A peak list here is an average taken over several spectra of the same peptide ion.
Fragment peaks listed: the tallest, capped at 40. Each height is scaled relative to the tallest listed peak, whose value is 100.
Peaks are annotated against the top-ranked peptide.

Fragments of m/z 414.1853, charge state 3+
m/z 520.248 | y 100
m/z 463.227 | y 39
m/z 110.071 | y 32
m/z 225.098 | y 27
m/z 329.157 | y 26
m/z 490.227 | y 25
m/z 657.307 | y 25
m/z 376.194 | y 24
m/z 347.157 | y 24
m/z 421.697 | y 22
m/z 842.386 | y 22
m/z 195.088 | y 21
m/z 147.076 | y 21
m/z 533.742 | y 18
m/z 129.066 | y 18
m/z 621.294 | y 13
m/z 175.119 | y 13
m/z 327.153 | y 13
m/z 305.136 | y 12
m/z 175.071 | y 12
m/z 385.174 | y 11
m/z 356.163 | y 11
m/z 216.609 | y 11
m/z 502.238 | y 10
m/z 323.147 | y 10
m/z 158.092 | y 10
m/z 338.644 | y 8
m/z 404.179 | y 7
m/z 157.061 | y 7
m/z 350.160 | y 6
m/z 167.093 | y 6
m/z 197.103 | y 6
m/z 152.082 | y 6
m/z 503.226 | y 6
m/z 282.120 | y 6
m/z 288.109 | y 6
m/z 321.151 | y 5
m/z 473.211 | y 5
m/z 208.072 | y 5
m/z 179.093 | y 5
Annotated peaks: y1 (175.119) | y4 (376.194) | y5 (463.227) | y6 (520.248) | y7 (657.307) | y7++ (329.157) | y9 (842.386) | y9++ (421.697) | y10++ (490.227) | y10+++ (327.153) | y11++ (533.742) | y11+++ (356.163) | y12+++ (385.174) | b2 (175.071) | y1-NH3 (158.092) | y6-H2O (502.238) | y6-NH3 (503.226) | b2-H2O (157.061) | a2 (147.076) | int HG-CO (167.093) | int HG (195.088) | int SH-CO (197.103) | int SH (225.098) | int SHG (282.120) | int HGQ (323.147) | Imm-H (110.071)
Peptide matches: {"SSSHGQHGSGSGR": "secure"}
Mods: none; Elemental formula: C46H73N21O20; Calculated monoisotopic mass: 1239.5341 Da; Cleavages seen: 9 of 12; Species: Homo sapiens

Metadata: The sample is from Homo sapiens. Fragmentation used: HCD.